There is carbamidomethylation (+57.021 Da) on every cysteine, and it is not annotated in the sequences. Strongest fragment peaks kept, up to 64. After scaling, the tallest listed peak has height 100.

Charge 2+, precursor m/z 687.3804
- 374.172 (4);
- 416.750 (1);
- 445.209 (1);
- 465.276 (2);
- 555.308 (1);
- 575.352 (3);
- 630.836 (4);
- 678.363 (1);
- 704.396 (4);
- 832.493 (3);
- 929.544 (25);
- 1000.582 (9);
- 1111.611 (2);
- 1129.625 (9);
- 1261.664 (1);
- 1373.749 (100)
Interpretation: LMEAPKESITVR [99%]
PTMs: none
Chemical formula: C59H104N16O19S
Intensity explained: 98%
Bonds covered: 7 of 11
Explained peaks:
374.172 → b3
416.750 → y7^2
445.209 → b4
465.276 → y8^2
575.352 → y5
630.836 → y11^2
704.396 → y6
832.493 → y7
929.544 → y8
1000.582 → y9
1111.611 → y10-H2O
1129.625 → y10
1373.749 → precursor

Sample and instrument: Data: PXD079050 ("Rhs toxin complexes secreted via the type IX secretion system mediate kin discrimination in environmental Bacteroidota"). Organism(s): Chryseobacterium nematophagum. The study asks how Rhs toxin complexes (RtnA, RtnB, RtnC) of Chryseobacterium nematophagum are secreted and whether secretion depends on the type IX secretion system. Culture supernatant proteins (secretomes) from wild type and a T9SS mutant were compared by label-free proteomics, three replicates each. The sample: material: culture supernatant (secreted proteins); time: overnight culture; extract: TCA precipitation. The proteins underwent trypsin digestion. Which instrument? timsTOF HT.